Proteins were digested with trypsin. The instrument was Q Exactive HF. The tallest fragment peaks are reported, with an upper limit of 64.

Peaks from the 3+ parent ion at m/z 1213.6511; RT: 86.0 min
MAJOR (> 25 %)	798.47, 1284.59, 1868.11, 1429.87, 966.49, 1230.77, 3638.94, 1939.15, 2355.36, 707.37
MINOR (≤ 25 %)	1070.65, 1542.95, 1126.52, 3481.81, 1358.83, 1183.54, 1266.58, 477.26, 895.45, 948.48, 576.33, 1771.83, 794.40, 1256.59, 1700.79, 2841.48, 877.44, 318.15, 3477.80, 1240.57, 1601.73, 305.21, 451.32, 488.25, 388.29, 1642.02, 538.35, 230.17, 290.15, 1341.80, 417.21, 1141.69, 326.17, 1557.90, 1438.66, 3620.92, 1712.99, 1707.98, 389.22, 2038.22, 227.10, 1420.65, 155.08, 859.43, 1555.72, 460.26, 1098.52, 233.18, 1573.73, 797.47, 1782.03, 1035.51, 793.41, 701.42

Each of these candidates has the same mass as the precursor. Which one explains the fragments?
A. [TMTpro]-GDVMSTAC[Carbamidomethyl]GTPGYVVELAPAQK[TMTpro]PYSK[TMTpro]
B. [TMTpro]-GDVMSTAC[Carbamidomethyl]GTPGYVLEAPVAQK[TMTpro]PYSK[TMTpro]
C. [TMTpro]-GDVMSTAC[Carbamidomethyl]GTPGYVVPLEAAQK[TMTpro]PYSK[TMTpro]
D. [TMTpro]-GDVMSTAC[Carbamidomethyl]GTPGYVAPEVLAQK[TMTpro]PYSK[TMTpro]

D, that is, [TMTpro]-GDVMSTAC[Carbamidomethyl]GTPGYVAPEVLAQK[TMTpro]PYSK[TMTpro]. The b and y ions that match come to 23 for A, 23 for B, 23 for C and 27 for D.

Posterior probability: 99%
Matched peaks: [(451.32, "y1"), (538.35, "y2"), (701.42, "y3"), (798.47, "y4"), (1230.77, "y5"), (1358.83, "y6"), (1429.87, "y7"), (1542.95, "y8"), (1642.02, "y9"), (1868.11, "y11"), (1939.15, "y12"), (2038.22, "y13"), (2355.36, "y16"), (477.26, "b2"), (576.33, "b3"), (707.37, "b4"), (794.40, "b5"), (895.45, "b6"), (966.49, "b7"), (1126.52, "b8"), (1183.54, "b9"), (1284.59, "b10"), (1438.66, "b12"), (1601.73, "b13"), (1700.79, "b14"), (1771.83, "b15"), (2841.48, "b22"), (1341.80, "y6-17"), (877.44, "b6-18"), (948.48, "b7-18"), (1266.58, "b10-18"), (1420.65, "b12-18"), (1098.52, "a8"), (1256.59, "a10"), (1573.73, "a13"), (3638.94, "precursor"), (155.08, "int PG"), (227.10, "int PE"), (318.15, "int PGY"), (326.17, "int PEV"), (417.21, "int PGYV"), (488.25, "int PGYVA"), (305.21, "cleaved tag")]